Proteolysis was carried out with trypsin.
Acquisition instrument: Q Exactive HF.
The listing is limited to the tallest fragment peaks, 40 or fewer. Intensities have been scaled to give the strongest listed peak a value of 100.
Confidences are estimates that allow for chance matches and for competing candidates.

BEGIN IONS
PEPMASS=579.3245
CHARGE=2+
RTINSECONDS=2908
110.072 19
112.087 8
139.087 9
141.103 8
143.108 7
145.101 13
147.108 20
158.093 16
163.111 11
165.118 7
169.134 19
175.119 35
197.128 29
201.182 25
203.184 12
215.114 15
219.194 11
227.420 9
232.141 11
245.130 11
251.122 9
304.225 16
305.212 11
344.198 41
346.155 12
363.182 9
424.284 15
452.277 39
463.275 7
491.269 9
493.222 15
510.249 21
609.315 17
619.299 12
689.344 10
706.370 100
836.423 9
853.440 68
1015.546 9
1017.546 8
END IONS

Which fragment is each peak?
175.119 y1 +R | 232.141 y2 +G | 363.182 y3 +M | 510.249 y4 +F | 609.315 y5 +V | 706.370 y6 +P | 452.277 b1 +[iTRAQ8plex]-F | 158.093 y1-17 | 215.114 y2-17 | 346.155 y3-17 | 493.222 y4-17 | 689.344 y6-17 | 424.284 a1 | 169.134 internal-PV-28 | 197.128 internal-PV | 344.198 internal-PVF | 112.087 R-17 immonium | 305.212 tag ion

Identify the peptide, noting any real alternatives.
#1 [iTRAQ8plex]-FPVFMGR: 99%

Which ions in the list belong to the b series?
b1.